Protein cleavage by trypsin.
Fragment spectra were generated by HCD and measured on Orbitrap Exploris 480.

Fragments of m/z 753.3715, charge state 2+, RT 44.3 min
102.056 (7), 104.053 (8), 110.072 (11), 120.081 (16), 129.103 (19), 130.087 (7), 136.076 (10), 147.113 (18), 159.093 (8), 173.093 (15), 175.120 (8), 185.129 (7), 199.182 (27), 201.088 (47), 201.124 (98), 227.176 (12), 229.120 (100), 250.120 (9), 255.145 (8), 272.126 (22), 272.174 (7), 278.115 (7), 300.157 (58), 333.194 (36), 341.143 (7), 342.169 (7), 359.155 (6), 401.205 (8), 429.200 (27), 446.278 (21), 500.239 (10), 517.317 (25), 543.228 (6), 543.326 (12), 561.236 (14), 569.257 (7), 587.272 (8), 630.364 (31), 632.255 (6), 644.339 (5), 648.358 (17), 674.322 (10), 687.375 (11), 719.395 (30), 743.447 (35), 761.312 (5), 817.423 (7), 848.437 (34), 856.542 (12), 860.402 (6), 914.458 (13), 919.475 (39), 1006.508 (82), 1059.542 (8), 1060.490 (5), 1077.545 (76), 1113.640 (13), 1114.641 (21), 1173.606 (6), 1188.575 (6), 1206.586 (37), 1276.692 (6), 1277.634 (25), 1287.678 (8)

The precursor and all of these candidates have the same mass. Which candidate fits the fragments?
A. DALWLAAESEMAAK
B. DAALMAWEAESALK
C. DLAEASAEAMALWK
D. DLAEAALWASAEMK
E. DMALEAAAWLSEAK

Which one? C, DLAEASAEAMALWK. Count of matched b and y ions: 3 for A, 1 for B, 17 for C, 9 for D and 1 for E.

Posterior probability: 99%
Fragment annotation:
immonium E: 102.056
immonium M: 104.053
y_1-H2O: 129.103
y_1-NH3: 130.087
y_1: 147.113
immonium W: 159.093
internal AE-CO: 173.093
internal LA: 185.129
internal AE: 201.088
a_2: 201.124
b_2: 229.120
internal AEA: 272.126
b_3: 300.157
y_2: 333.194
internal AEAS: 359.155
a_4: 401.205
b_4: 429.200
y_3: 446.278
b_5: 500.239
y_4: 517.317
b_6-H2O: 569.257
b_6: 587.272
y_5: 648.358
y_6: 719.395
y_7: 848.437
y_8: 919.475
y_9: 1006.508
y_10-H2O: 1059.542
y_10: 1077.545
y_11-H2O: 1188.575
y_11: 1206.586
y_12: 1277.634